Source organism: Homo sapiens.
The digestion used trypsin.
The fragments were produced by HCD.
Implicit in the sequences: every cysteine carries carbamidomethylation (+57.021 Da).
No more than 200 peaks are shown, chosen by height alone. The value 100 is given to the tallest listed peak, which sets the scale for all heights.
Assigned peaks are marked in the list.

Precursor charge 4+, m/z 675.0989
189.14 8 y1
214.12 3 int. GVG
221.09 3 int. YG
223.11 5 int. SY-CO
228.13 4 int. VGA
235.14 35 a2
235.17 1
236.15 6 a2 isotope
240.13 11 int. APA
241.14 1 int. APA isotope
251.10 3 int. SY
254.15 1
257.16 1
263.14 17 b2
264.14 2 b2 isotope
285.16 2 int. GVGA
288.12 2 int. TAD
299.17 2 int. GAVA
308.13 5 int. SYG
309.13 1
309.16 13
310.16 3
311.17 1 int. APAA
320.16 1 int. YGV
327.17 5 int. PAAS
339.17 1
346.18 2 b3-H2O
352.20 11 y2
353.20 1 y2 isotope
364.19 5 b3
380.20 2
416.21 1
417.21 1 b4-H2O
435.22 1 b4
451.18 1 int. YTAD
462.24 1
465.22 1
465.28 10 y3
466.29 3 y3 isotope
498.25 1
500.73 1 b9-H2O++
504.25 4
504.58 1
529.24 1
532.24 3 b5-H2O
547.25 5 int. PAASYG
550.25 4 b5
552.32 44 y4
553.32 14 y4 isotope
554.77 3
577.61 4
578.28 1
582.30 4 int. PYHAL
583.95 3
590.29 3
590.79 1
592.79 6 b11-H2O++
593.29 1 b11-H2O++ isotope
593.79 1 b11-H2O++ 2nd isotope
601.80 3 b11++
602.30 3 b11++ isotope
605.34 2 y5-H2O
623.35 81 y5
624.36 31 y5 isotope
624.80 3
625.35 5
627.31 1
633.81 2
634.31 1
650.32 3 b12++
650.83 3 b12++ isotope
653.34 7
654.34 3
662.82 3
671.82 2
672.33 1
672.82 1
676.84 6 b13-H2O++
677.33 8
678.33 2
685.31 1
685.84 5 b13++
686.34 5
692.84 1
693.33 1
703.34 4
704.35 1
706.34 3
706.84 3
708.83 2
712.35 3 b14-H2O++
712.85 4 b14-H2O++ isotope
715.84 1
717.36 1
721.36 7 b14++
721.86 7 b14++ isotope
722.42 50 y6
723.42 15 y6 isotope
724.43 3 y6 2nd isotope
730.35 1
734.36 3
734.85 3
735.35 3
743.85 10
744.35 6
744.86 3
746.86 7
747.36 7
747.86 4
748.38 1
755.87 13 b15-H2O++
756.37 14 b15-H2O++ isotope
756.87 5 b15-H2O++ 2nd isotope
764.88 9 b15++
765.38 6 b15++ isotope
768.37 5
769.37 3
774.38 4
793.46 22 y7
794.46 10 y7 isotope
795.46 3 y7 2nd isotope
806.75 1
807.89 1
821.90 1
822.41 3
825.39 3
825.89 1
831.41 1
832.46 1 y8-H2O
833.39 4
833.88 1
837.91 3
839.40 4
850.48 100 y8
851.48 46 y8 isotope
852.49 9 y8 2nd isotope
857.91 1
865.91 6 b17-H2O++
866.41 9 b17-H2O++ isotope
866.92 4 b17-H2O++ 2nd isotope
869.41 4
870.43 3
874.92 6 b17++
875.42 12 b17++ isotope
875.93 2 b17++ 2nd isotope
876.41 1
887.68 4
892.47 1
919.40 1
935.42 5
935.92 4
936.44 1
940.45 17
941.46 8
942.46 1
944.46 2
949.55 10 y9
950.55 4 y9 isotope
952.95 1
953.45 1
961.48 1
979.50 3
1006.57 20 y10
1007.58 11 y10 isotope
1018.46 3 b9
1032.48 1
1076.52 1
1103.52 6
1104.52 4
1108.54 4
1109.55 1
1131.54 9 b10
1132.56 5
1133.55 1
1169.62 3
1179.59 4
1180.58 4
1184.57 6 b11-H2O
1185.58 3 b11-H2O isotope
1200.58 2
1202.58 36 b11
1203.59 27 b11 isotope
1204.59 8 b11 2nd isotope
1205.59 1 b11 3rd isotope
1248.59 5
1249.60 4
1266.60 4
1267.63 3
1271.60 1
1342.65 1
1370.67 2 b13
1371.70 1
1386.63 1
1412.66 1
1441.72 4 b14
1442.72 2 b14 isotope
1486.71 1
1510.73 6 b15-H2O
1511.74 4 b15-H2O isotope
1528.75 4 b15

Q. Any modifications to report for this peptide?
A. Yes, it has methylation on R26.

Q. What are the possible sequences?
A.
1) VYTADPYHALAPAASYGVGAVASLYR[+14.0157] (confidence 0.99)

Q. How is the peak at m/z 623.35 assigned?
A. You are looking at y5 at m/z 623.35, which corresponds to the last 5 residues (ASLYR), charge 1+.

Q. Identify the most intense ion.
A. m/z 850.48 is y8: the last 8 residues (GAVASLYR), charge 1+.

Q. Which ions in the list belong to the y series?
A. y1, y2, y3, y4, y5, y6, y7, y8, y9 and y10.